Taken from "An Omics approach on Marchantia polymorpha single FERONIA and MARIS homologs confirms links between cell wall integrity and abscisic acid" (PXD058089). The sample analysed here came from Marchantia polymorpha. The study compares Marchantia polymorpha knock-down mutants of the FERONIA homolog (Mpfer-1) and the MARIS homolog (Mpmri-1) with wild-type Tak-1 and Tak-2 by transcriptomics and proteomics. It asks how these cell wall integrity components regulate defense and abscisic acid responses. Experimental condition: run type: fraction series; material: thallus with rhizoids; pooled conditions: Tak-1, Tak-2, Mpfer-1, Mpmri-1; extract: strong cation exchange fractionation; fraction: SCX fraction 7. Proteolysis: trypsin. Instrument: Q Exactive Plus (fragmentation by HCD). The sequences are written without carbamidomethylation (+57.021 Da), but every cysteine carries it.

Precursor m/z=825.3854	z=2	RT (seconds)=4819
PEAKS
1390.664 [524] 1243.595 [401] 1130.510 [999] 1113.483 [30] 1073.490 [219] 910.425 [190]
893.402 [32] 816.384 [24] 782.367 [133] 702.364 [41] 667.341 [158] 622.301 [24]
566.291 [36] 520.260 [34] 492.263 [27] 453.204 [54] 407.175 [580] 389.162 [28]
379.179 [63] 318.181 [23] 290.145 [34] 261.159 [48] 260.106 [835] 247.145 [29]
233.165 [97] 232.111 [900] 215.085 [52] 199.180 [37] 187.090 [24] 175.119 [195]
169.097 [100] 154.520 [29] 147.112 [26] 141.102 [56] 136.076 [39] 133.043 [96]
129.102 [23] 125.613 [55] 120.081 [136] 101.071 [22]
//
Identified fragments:
* 175.119 = y1
* 290.145 = y2
* 453.204 = y3
* 566.291 = y4
* 667.341 = y5
* 782.367 = y6
* 910.425 = y7
* 1073.490 = y8
* 1130.510 = y9
* 1243.595 = y10
* 622.301 = y10(2+)
* 1390.664 = y11
* 260.106 = b2
* 407.175 = b3
* 520.260 = b4
* 893.402 = y7-NH3
* 1113.483 = y9-NH3
* 389.162 = b3-H2O
* 133.043 = a1
* 232.111 = a2
* 379.179 = a3
* 492.263 = a4
* 816.384 = prec-H2O(2+)
* 233.165 = int(FL-CO)
* 247.145 = int(VF)
* 261.159 = int(FL)
* 318.181 = int(FLG)
* 101.071 = Imm-Q
* 120.081 = Imm-F
* 136.076 = Imm-Y
Candidates:
#1 CVFLGYQDTLYDR | confident, 99%
Calculated mass: 1648.7555 Da
Error: +0.4 ppm
Matched intensity: 93%
Backbone bonds with an ion: 11 of 12
Protein's organism: Marchantia polymorpha
Precursor neutral mass: 1648.756 Da
Residues whose order the peaks leave open: C1-V2